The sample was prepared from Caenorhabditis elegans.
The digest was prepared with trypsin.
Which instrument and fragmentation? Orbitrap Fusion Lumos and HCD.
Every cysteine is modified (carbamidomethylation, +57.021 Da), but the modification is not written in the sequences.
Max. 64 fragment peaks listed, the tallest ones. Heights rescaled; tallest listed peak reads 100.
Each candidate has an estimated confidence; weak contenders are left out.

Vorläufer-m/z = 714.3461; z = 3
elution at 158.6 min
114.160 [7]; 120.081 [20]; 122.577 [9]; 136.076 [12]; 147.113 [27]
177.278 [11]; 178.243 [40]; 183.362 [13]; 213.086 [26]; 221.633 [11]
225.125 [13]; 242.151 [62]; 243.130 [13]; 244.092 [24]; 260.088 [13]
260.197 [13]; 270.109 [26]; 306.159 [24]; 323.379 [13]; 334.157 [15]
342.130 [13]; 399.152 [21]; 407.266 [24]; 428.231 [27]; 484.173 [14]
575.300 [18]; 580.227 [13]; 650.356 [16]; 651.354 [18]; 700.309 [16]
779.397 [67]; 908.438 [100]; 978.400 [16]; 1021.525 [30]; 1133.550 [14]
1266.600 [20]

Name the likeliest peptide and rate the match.
IQWFFGPDELEENEFLK [99%]

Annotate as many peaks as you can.
120.081 = Imm-F; 147.113 = y(1); 213.086 = int. PD; 225.125 = b(2)-NH3; 242.151 = b(2); 244.092 = int. EN; 260.197 = y(2); 270.109 = int. GPD; 306.159 = int. WF-CO; 334.157 = int. WF; 342.130 = int. PDE; 399.152 = int. GPDE; 407.266 = y(3); 428.231 = b(3); 575.300 = b(4); 650.356 = y(5); 779.397 = b(6); 908.438 = y(7); 1021.525 = y(8); 1133.550 = y(9)-NH3

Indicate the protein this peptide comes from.
Ig-like domain-containing protein (zig-12, Q21465), residues 33 to 49.

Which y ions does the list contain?
y1, y2, y3, y5, y7 and y8.

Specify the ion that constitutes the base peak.
The ion at m/z 908.438 is y(7), corresponding to the last 7 residues (EENEFLK), charge 1+.

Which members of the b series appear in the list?
b2, b3, b4 and b6.